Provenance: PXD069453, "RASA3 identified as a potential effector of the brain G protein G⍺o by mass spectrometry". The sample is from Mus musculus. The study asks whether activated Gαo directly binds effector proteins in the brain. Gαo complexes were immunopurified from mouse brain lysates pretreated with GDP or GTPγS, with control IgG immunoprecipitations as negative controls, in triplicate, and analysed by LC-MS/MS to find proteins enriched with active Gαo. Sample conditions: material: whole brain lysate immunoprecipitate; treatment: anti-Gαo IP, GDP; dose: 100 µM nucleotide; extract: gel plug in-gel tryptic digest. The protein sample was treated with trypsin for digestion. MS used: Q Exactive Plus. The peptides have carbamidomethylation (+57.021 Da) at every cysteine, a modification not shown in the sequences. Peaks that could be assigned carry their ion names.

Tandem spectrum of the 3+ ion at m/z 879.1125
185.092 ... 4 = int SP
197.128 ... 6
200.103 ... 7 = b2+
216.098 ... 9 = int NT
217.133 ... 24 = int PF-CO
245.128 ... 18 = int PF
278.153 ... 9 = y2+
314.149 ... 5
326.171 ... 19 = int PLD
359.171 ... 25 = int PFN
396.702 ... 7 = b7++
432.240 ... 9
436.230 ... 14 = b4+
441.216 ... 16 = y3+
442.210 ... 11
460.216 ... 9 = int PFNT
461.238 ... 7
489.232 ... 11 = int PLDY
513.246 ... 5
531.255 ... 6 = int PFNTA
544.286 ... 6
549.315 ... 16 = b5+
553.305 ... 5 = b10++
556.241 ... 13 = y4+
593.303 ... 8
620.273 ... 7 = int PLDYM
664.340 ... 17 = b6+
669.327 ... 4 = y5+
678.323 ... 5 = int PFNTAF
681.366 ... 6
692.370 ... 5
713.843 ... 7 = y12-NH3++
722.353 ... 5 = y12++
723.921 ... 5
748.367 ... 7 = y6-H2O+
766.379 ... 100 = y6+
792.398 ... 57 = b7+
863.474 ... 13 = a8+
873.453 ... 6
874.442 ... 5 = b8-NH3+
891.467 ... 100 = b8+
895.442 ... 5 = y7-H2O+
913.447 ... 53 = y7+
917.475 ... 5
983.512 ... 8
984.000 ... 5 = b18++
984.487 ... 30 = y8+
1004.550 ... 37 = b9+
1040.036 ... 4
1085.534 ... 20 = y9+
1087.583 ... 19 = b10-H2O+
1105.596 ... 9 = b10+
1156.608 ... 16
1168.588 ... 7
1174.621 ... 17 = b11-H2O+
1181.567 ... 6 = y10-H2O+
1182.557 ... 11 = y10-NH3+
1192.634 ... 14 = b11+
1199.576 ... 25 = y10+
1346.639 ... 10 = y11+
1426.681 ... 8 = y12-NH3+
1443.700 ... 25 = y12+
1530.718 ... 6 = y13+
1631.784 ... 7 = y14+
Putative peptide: AQVHLDQVITSPFNTAFPLDYMK (0.99)
Modifications: none; Monoisotopic mass: 2634.3152 Da; Bonds covered: 19 of 22; From protein: Ankyrin-2 (Ank2, Q8C8R3); Location: 2125-2147; Neutral mass: 2634.316 Da; Order not fixed by the main ion series: A1-Q2, V3-H4, M22-K23